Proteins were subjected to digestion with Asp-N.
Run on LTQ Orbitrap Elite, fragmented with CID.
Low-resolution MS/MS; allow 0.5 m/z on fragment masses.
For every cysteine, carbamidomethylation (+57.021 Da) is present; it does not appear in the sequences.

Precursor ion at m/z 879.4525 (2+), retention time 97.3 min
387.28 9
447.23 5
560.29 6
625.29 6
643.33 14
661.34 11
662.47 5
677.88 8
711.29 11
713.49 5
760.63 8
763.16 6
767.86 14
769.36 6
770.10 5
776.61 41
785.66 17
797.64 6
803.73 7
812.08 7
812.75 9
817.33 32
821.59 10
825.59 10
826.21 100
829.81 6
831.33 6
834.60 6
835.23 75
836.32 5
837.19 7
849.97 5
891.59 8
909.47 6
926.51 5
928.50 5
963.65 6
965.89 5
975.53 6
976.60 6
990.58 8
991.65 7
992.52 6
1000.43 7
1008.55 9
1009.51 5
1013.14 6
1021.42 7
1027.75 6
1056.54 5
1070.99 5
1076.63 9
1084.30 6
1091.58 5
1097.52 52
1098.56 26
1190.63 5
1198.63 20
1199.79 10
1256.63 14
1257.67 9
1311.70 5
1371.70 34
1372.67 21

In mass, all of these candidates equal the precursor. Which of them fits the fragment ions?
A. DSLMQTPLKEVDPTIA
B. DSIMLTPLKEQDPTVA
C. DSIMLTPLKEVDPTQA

Candidate B.

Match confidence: very high
What each peak is: {"835.23": "b15^2+", "1097.52": "y10", "776.61": "b14-H2O^2+", "1371.70": "b12", "1098.56": "y10 isotope", "1372.67": "b12 isotope", "1198.63": "y11", "785.66": "b14^2+", "1256.63": "b11", "643.33": "b6-H2O", "661.34": "b6", "1199.79": "y11 isotope", "387.28": "y4", "1257.67": "b11 isotope", "560.29": "b5", "662.47": "b6 isotope", "447.23": "b4", "1311.70": "y12"}